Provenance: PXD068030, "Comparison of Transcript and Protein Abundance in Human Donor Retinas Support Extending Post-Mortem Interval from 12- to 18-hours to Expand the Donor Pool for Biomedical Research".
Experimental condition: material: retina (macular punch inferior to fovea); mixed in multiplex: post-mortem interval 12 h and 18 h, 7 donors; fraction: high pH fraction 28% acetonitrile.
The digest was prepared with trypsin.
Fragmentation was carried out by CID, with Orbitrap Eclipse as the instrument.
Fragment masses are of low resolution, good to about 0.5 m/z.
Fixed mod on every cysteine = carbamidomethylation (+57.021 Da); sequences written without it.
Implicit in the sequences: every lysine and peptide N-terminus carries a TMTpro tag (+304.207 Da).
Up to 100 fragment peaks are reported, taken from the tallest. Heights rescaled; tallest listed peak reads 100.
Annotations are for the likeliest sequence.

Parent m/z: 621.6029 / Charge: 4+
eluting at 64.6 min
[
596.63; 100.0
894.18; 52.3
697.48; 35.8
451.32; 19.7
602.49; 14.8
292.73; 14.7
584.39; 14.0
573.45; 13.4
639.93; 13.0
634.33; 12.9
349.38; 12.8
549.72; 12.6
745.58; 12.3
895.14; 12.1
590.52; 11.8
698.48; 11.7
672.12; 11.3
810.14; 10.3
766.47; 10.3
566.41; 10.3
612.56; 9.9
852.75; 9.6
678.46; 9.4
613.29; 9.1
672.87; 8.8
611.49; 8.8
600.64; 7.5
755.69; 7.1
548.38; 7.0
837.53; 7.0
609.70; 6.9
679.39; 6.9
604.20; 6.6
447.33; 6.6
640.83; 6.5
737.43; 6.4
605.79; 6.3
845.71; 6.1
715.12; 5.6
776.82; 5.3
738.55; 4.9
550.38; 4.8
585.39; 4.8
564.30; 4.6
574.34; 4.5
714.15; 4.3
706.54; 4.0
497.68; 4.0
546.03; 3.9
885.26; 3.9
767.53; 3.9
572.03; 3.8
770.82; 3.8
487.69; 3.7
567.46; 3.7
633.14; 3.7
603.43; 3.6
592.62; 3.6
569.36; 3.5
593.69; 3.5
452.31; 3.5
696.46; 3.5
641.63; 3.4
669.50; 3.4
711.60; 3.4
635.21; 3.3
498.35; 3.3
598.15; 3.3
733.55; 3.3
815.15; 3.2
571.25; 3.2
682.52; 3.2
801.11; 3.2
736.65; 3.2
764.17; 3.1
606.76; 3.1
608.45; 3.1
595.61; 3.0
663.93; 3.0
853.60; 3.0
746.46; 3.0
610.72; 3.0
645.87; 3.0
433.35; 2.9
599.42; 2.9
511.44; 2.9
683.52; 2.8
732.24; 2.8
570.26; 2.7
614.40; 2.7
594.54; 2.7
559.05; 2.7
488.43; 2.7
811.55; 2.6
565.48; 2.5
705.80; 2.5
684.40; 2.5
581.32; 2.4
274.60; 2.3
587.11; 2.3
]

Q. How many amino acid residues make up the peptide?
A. Number of residues: 18.

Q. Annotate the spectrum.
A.
  451.32 y1
  566.41 y2
  766.47 y4
  672.12 y10^2+
  745.58 y11^2+
  810.14 y12^2+
  894.18 y14^2+
  596.63 y14^3+
  447.33 b2
  584.39 b3
  292.73 b3^2+
  697.48 b4
  349.38 b4^2+
  549.72 b13^3+
  602.49 b15^3+
  678.46 b17^3+
  612.56 y9-18^2+
  634.33 y15^3+ or b16-18^3+
  452.31 y1 13C
  567.46 y2 13C
  585.39 b3 13C
  698.48 b4 13C
  767.53 y4 13C

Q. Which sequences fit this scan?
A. AAHLPAEFTPAVHASLDK - 0.99

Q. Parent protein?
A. Hemoglobin subunit alpha (HBA1, P69905), residues 111 to 128.

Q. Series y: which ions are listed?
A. y1, y2, y4, y10, y11, y12 and y14.

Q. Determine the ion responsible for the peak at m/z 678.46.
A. Assignment for m/z 678.46: b17^3+, i.e. the first 17 residues (AAHLPAEFTPAVHASLD), charge 3+.